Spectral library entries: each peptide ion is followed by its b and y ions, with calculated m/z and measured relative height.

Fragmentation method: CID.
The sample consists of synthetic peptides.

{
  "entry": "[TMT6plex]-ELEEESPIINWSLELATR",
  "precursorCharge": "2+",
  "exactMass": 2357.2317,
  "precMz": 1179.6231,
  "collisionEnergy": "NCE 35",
  "data": [[347.204,1,"y3"],[359.213,13,"b1"],[460.288,16,"y4"],[472.297,20,"b2"],[589.330,6,"y5"],[601.339,49,"b3"],[601.830,8,"y10++"],[658.372,1,"y11++"],[702.414,20,"y6"],[730.382,53,"b4"],[789.446,25,"y7"],[814.936,1,"y14++"],[859.425,97,"b5"],[946.457,79,"b6"],[975.526,25,"y8"],[1043.509,8,"b7"],[1089.569,60,"y9"],[1156.594,44,"b8"],[1202.653,30,"y10"],[1269.678,37,"b9"],[1315.737,8,"y11"],[1383.720,22,"b10"],[1412.790,100,"y12"],[1499.822,81,"y13"],[1569.800,12,"b11"],[1628.864,30,"y14"],[1656.832,5,"b12"],[1757.907,26,"y15"],[1769.916,3,"b13"],[1886.949,14,"y16"],[1898.958,10,"b14"],[2000.033,10,"y17"]]
}

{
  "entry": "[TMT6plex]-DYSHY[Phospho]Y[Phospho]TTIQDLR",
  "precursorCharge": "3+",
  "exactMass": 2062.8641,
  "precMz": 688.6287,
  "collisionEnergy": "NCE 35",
  "data": [[288.203,51,"y2"],[345.197,10,"b1"],[366.679,9,"b4++"],[373.214,1,"y6++"],[403.230,5,"y3"],[423.738,2,"y7++"],[488.194,19,"b5++"],[508.260,7,"b2"],[531.289,16,"y4"],[545.252,5,"y8++"],[595.292,12,"b3"],[609.709,29,"b6++"],[644.373,35,"y5"],[660.233,30,"b7++"],[666.767,46,"y9++"],[710.757,8,"b8++"],[732.351,17,"b4"],[735.297,9,"y10++"],[745.420,14,"y6"],[767.299,4,"b9++"],[778.813,5,"y11++"],[831.328,12,"b10++"],[846.468,13,"y7"],[860.344,11,"y12++"],[888.841,100,"b11++"],[945.383,7,"b12++"],[975.381,2,"b5"],[1089.498,7,"y8"],[1218.411,10,"b6"],[1332.527,3,"y9"]]
}

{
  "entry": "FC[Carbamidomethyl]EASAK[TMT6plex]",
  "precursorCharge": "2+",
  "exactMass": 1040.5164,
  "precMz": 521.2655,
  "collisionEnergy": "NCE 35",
  "data": [[308.106,75,"b2"],[367.716,4,"y5++"],[376.276,82,"y1"],[437.149,40,"b3"],[447.313,80,"y2"],[447.731,30,"y6++"],[508.186,66,"b4"],[534.345,88,"y3"],[595.218,25,"b5"],[605.382,53,"y4"],[666.255,32,"b6"],[734.425,100,"y5"],[894.455,2,"y6"]]
}

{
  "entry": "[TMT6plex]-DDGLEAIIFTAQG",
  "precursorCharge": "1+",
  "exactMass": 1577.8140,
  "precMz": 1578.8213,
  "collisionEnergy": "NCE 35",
  "data": [[460.224,10,"b2"],[517.246,5,"b3"],[630.330,7,"b4"],[759.372,39,"b5"],[830.409,66,"b6"],[943.493,100,"b7"],[1056.578,91,"b8"],[1203.646,63,"b9"],[1304.694,23,"b10"],[1375.731,15,"b11"],[1503.789,45,"b12"]]
}

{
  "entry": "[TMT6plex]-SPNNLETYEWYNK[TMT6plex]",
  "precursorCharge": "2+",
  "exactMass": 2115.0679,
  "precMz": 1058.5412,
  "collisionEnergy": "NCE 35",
  "data": [[317.202,10,"b1"],[376.276,23,"y1"],[490.319,35,"y2"],[528.298,11,"b3"],[642.341,37,"b4"],[653.382,62,"y3"],[681.332,7,"y8++"],[737.874,1,"y9++"],[755.425,30,"b5"],[839.461,100,"y4"],[884.468,68,"b6"],[900.444,18,"y12++"],[968.504,50,"y5"],[985.515,27,"b7"],[1131.567,45,"y6"],[1148.578,23,"b8"],[1232.615,76,"y7"],[1277.621,67,"b9"],[1361.657,52,"y8"],[1463.700,21,"b10"],[1474.742,22,"y9"],[1588.785,10,"y10"],[1626.764,16,"b11"],[1702.827,2,"y11"],[1740.807,13,"b12"],[1799.880,51,"y12"]]
}

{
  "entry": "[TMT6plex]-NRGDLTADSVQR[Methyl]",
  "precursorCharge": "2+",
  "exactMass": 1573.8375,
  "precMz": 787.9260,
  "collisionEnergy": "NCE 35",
  "data": [[317.193,1,"y2"],[344.213,2,"b1"],[345.182,2,"y6++"],[416.262,1,"y3"],[500.314,9,"b2"],[503.294,99,"y4"],[536.783,19,"b8++"],[538.273,2,"y10++"],[557.336,3,"b3"],[580.299,2,"b9++"],[616.323,4,"y11++"],[618.321,4,"y5"],[629.833,3,"b10++"],[672.363,55,"b4"],[689.358,2,"y6"],[693.862,18,"b11++"],[886.494,3,"b6"],[903.489,46,"y8"],[957.531,4,"b7"],[1018.516,2,"y9"],[1072.558,100,"b8"],[1075.538,12,"y10"],[1159.590,2,"b9"],[1231.639,4,"y11"],[1258.659,4,"b10"],[1386.718,12,"b11"]]
}